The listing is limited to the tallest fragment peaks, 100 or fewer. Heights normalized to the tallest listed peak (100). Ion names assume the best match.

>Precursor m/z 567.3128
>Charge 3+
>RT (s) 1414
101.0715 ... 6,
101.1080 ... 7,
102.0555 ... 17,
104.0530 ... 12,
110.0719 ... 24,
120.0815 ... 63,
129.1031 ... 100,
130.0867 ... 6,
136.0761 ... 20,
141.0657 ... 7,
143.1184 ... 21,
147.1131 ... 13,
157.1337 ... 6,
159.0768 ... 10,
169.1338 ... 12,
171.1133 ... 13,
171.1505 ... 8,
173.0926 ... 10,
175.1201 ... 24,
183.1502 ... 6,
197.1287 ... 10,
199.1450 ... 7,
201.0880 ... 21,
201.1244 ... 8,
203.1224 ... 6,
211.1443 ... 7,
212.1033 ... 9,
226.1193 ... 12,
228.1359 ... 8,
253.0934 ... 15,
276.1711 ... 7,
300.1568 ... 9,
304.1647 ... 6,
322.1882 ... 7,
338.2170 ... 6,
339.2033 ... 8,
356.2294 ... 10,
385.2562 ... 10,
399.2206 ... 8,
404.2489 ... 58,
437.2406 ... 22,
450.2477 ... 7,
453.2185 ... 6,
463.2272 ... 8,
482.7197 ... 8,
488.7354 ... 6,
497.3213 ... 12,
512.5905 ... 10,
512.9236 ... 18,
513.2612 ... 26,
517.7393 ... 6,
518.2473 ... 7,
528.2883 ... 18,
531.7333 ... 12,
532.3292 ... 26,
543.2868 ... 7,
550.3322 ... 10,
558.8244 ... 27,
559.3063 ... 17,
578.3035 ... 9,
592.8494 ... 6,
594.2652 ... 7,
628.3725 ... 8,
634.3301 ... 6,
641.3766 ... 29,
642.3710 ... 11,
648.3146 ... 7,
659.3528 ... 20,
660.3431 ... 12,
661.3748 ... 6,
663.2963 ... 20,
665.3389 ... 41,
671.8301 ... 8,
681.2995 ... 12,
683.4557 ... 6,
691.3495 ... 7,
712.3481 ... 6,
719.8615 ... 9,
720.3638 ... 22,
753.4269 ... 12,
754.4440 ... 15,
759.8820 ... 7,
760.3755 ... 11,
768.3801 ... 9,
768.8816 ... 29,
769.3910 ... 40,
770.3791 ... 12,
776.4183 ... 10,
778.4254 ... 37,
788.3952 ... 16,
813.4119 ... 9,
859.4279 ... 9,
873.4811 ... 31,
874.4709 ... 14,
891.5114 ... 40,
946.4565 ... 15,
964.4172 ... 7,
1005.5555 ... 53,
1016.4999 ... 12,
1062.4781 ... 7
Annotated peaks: 175.1201 = y1; 304.1647 = y2; 659.3528 = y6; 788.3952 = y7; 859.4279 = y8; 946.4565 = y9; 528.2883 = b5; 641.3766 = b6; 754.4440 = b7; 770.3791 = y7-H2O; 578.3035 = y11-NH3++; 720.3638 = y14-NH3++; 101.0715 = immonium Q; 102.0555 = immonium E
Call: SRVNALISAEGQAVER
Conf.: high
Close rivals: none found
Molecular formula: C70H122N24O25
Monoisotopic mass: 1698.9013 Da
Share of listed intensity explained: 14%
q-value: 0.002
Observed mass: 1698.917 Da

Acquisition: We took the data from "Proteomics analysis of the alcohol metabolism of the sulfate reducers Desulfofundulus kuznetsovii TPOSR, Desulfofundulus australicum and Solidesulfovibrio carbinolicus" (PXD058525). Experimental condition: material: cells; genotype: wild type; treatment: electron donor: methanol; dose: 20 mM; medium: sulfate basal medium with cobalt and vitamin B12; time: mid-exponential phase. Proteins were proteolysed with trypsin. Fragmentation was carried out by HCD, with Orbitrap Exploris 480 as the instrument.